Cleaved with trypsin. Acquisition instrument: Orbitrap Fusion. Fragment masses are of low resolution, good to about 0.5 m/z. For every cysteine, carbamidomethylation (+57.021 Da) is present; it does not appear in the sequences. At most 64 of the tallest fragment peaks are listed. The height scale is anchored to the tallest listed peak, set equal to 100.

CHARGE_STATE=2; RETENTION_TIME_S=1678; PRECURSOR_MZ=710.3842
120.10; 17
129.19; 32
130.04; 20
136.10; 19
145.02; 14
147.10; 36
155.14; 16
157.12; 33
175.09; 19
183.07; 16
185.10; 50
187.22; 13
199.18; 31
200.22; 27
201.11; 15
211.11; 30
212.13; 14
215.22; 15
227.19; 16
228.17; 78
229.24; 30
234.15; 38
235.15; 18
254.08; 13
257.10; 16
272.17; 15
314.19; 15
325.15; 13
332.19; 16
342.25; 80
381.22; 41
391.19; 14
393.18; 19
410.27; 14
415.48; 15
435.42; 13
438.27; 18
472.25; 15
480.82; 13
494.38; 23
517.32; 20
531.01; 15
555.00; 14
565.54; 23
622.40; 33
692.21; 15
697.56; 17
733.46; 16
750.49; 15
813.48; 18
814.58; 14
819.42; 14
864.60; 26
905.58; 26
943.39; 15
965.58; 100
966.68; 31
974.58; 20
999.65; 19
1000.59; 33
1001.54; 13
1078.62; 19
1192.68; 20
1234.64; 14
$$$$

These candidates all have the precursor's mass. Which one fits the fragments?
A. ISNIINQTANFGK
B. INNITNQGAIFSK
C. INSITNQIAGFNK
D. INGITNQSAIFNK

B fits best. Per candidate, the matched b and y ions number 2 for A, 13 for B, 4 for C and 3 for D.

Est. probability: 99%
Interpreted peaks: 965.58 y_9; 342.25 b_3; 228.17 b_2; 381.22 y_3; 234.15 y_2; 147.10 y_1; 622.40 y_6; 129.19 y_1-H2O; 966.68 y_9 isotope; 211.11 b_2-NH3; 864.60 y_8; 494.38 y_4; 1192.68 y_11; 1078.62 y_10; 438.27 b_4-NH3; 120.10 imm(F); 733.46 y_7-NH3; 314.19 a_3; 750.49 y_7; 325.15 b_3-NH3